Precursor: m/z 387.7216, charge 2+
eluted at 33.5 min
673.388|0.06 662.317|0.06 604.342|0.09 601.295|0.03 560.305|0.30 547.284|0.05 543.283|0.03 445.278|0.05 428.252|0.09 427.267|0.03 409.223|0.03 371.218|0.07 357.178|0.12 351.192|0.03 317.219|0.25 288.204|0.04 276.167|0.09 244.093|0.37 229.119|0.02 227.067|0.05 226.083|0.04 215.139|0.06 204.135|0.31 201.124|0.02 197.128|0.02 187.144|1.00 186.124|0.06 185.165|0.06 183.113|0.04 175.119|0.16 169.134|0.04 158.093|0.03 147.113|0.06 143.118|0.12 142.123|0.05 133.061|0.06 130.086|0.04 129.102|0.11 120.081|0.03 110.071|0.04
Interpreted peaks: 147.113 = y_1 +K, 204.135 = y_2 +G, 317.219 = y_3 +I, 445.278 = y_4 +Q, 560.305 = y_5 +D, 673.388 = y_6 +L, 215.139 = b_2 +TL, 129.102 = y_1-H2O, 130.086 = y_1-NH3, 186.124 = y_2-H2O, 427.267 = y_4-H2O, 428.252 = y_4-NH3, 543.283 = y_5-NH3, 197.128 = b_2-H2O, 187.144 = a_2, 201.124 = internal LD-CO, 229.119 = internal LD, 244.093 = internal DQ, 357.178 = internal LDQ
Peptide call: TLDQIGK
Match confidence: near certain
Modifications: none
Molecular formula: C33H59N9O12
Theoretical neutral mass: 773.4283 Da
Mass error: +0.4 ppm
Protein: RNA polymerase sigma factor SigB (sigB, P9WGI5)
Residues: 283-289
Neutral mass: 773.429 Da

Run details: Species sampled: Mycobacterium tuberculosis H37Rv. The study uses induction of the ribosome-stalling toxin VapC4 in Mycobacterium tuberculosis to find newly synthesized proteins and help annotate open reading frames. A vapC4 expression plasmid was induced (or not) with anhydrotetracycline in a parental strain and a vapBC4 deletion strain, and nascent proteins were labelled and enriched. The protease here was trypsin. For these measurements the instrument was Orbitrap Eclipse.